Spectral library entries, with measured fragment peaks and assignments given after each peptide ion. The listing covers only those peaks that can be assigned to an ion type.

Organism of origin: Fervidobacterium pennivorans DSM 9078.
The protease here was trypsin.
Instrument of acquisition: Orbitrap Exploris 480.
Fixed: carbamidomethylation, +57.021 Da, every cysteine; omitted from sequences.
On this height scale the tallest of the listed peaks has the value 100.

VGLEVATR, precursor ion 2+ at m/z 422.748
129.1022[100] a2
143.1180[26] internal GL-CO
157.0966[16] b2
158.0914[5] y1-NH3
171.1127[13] internal GL
175.1189[37] y1
215.1395[9] internal LE-CO
242.1868[5] a3
243.1344[11] internal LE
259.1413[4] y2-NH3
270.1813[6] b3
300.1553[6] internal GLE
347.2029[21] y3
399.2212[4] b4
446.2722[43] y4
557.3029[9] y5-H2O
575.3147[51] y5
688.3993[19] y6
745.4196[84] y7
Conf.: 99%

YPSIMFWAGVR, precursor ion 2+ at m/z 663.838
120.0807[55] imm F
129.1020[40] internal GV-CO
136.0755[90] imm Y
157.0969[16] internal GV
159.0916[23] imm W
167.0812[17] internal PS-H2O
173.1283[23] internal SI-CO
175.1188[37] y1
185.0918[37] internal PS
201.1233[38] internal SI
217.1349[7] internal IM-CO
233.1284[31] a2
245.1299[6] internal IM
261.1224[26] b2
280.1651[19] internal PSI-H2O
298.1766[22] internal PSI
330.1439[19] b3-H2O
331.2089[9] y3
348.1535[17] b3
385.2180[7] y4-NH3
402.2453[16] y4
429.2156[6] internal PSIM
443.2317[7] b4-H2O
582.3040[10] y10++
588.3253[38] y5
735.3923[67] y6
866.4331[100] y7
979.5169[43] y8
1066.5497[98] y9
1163.5963[26] y10
Conf.: 99%

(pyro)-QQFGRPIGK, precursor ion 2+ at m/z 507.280
120.0808[100] imm F
129.1021[54] y1-H2O
130.0864[17] y1-NH3
147.1126[22] y1
186.1236[12] y2-H2O
187.1080[4] y2-NH3
204.1342[43] y2
212.1027[13] a2
223.0715[4] b2-NH3
240.0979[30] b2
314.2021[4] y6++
317.2188[3] y3
361.1972[5] internal FGR
387.1697[4] b3
387.7333[16] y7++
414.2713[10] y4
498.7690[6] prec-NH3++
570.3737[4] y5
572.2973[4] a5
583.2645[6] b5-NH3
600.2880[26] b5
627.3923[33] y6
697.3491[6] b6
774.4610[30] y7
782.4311[33] a7
810.4242[21] b7
839.4515[6] a8
867.4471[16] b8
Conf.: 99%